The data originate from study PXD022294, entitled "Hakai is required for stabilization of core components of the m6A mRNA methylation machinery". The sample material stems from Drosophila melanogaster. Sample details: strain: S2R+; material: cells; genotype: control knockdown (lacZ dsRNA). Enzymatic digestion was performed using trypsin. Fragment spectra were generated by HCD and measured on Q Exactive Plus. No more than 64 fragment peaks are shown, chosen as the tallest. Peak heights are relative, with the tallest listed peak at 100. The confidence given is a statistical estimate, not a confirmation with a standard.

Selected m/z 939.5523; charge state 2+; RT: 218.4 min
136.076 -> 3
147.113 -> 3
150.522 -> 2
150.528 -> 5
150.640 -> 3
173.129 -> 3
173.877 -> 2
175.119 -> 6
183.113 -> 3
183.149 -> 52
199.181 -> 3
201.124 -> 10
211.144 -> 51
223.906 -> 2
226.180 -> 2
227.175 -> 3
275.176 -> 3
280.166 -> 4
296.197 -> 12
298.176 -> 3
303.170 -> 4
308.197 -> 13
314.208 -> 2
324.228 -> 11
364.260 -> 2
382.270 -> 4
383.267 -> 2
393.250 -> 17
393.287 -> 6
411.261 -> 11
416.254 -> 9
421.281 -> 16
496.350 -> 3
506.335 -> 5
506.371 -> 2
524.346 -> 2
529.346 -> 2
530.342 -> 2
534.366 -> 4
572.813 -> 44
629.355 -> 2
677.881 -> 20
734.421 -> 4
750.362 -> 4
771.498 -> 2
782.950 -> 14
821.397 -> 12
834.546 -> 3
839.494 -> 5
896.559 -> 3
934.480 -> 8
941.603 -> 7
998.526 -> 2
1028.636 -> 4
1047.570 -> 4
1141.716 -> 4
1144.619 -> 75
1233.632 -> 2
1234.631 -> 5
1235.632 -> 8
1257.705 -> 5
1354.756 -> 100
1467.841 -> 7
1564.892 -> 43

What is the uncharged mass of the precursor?
1877.090 Da. Working: subtract the proton mass 1.00728 from the m/z, then multiply by 2.

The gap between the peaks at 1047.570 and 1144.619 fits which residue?
The distance between the peaks is 97.049, which fits the residue mass of proline (P), 97.053.

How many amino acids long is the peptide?
Length: 16 residues.

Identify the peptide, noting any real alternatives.
ISIPLPLPLLAC(nem)YAIR 99%

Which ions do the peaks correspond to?
175.119: y1 | 750.362: y5 | 821.397: y6 | 934.480: y7 | 1047.570: y8 | 1144.619: y9 | 572.813: y9++ | 1257.705: y10 | 629.355: y10++ | 1354.756: y11 | 677.881: y11++ | 1467.841: y12 | 734.421: y12++ | 1564.892: y13 | 782.950: y13++ | 839.494: y14++ | 201.124: b2 | 314.208: b3 | 411.261: b4 | 524.346: b5 | 183.113: b2-H2O | 296.197: b3-H2O | 393.250: b4-H2O | 506.335: b5-H2O | 173.129: a2 | 383.267: a4 | 496.350: a5 | 183.149: internal IP-CO | 199.181: internal LL-CO | 211.144: internal IP | 227.175: internal LL | 280.166: internal SIP-H2O | 298.176: internal SIP | 308.197: internal PLP | 324.228: internal IPL | 421.281: internal IPLP | 534.366: internal PLPLL | 136.076: imm Y

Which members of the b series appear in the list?
b2, b3, b4 and b5.